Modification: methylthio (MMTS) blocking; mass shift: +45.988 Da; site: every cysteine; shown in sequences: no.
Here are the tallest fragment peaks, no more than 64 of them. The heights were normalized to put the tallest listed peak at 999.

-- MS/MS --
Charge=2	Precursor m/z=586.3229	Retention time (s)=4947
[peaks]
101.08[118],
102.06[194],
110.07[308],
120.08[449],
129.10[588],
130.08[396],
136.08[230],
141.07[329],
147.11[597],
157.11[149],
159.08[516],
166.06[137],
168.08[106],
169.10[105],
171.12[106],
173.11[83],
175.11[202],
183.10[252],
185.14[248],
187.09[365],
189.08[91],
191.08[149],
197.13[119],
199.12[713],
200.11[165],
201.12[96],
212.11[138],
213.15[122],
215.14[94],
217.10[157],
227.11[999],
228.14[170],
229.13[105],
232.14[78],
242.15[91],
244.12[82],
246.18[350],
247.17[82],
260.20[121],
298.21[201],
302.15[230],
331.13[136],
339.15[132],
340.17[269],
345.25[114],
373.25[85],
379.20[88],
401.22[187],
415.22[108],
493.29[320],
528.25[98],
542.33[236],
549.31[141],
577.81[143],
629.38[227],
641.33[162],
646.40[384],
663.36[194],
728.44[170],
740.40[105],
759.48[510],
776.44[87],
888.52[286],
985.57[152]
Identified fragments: 102.06 E immonium | 147.11 y1 | 246.18 y2 | 345.25 y3 | 401.22 internal-GMLV | 493.29 y9++ | 528.25 internal-PEIGM | 577.81 p-NH3++ | 641.33 internal-PEIGML | 646.40 y6 | 759.48 y7 | 888.52 y8 | 985.57 y9
Potential peptides:
#1 GEPEIGMLVVK | 99%
Mods: none; Backbone bonds with an ion: 7 of 10; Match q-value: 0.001; Observed mass: 1170.631 Da

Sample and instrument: Taxonomy: Solanum tuberosum. The sample: material: tuber tissue. The protease used was trypsin. Run on Q Exactive.